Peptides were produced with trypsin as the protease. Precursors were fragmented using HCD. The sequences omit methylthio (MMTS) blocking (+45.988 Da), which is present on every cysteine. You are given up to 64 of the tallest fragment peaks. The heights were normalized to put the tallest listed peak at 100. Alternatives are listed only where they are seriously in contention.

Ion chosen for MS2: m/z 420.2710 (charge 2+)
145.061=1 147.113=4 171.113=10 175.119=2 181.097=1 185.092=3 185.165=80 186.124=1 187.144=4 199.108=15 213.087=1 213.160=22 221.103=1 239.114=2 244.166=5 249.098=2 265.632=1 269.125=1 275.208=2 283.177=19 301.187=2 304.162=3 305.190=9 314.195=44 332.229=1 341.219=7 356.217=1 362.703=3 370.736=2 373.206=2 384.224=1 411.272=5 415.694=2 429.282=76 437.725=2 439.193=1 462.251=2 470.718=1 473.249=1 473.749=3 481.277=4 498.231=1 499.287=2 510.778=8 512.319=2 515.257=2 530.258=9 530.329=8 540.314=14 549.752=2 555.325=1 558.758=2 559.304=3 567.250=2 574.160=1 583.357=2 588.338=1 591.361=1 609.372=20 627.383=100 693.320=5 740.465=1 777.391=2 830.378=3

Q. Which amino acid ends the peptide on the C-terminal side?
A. That is lysine (K).

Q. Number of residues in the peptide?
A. It has 8 residues.

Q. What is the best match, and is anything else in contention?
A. VIPTPGKK
Estimated probability: 90%

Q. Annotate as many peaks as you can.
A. 147.113 is y1, 275.208 is y2, 332.229 is y3, 429.282 is y4, 530.329 is y5, 627.383 is y6, 314.195 is y6 2+, 740.465 is y7, 370.736 is y7 2+, 213.160 is b2, 411.272 is y4-H2O, 512.319 is y5-H2O, 609.372 is y6-H2O, 305.190 is y6-H2O 2+, 185.165 is a2, 171.113 is internal PT-CO, 181.097 is internal PT-H2O, 186.124 is internal GK, 199.108 is internal PT, 283.177 is internal PGK, 384.224 is internal TPGK, 481.277 is internal PTPGK

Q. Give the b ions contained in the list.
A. b2.

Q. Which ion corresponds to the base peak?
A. The peak at m/z 627.383 is the ion y6, which here means the last 6 residues (PTPGKK), charge 1+.

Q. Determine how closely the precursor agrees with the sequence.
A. That is an error of -0.2 ppm, since the calculated m/z is 420.2711.